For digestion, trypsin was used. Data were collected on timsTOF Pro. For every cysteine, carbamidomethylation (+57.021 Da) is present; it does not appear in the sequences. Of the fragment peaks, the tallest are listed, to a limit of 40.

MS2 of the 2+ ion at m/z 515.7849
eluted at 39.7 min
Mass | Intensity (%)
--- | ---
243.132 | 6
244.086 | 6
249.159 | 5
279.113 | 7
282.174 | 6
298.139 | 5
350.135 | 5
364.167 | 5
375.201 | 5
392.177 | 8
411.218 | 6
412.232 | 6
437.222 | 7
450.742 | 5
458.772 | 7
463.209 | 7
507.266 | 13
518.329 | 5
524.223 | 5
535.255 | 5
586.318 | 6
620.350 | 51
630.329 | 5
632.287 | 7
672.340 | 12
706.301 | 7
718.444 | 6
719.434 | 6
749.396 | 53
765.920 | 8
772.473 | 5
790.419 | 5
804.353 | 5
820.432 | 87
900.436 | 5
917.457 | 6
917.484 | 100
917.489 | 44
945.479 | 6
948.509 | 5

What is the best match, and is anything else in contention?
IPAELNFAR 99%

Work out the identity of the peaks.
507.266: y_4, 620.350: y_5, 749.396: y_6, 375.201: y_6++, 820.432: y_7, 917.484: y_8, 411.218: b_4, 243.132: int. EL, 298.139: int. PAE, 672.340: int. PAELNF